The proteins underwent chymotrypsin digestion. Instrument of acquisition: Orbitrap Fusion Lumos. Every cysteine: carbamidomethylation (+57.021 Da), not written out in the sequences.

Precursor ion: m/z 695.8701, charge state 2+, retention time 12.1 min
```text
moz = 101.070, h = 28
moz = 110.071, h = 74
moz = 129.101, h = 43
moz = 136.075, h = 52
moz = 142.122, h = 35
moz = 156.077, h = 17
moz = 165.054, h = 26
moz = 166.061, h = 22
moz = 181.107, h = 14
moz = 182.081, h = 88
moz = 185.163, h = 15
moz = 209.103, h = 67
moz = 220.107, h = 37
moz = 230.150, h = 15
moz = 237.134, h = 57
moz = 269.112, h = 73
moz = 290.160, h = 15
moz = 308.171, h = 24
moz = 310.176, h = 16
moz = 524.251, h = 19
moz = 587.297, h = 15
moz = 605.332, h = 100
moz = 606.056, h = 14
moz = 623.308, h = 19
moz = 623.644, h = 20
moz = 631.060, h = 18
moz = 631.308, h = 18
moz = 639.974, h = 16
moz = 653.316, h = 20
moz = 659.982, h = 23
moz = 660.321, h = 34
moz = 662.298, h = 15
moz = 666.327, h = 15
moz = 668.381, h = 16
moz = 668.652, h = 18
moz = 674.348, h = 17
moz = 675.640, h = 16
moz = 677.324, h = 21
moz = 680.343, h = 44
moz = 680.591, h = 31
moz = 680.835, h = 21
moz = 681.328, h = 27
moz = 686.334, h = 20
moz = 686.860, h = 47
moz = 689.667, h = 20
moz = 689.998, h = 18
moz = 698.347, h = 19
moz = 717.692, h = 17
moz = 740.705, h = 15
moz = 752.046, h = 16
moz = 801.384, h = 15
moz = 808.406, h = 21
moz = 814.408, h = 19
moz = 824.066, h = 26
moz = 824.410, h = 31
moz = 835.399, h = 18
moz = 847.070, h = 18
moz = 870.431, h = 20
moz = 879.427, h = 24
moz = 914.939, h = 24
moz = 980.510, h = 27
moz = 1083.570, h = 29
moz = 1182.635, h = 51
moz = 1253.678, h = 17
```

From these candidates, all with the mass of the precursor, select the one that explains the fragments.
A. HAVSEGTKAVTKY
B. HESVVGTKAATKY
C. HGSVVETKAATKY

HAVSEGTKAVTKY, labeled A. How many b and y ions match? 10 for A, 5 for B and 5 for C.

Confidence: 99%
Annotation: immonium H = 110.071, immonium Y = 136.075, a2 = 181.107, y1 = 182.081, b2 = 209.103, b3-H2O = 290.160, b3 = 308.171, y2 = 310.176, b5 = 524.251, b12++ = 605.332, precursor-H2O++ = 686.860, b10 = 980.510, y10 = 1083.570, y11 = 1182.635, y12 = 1253.678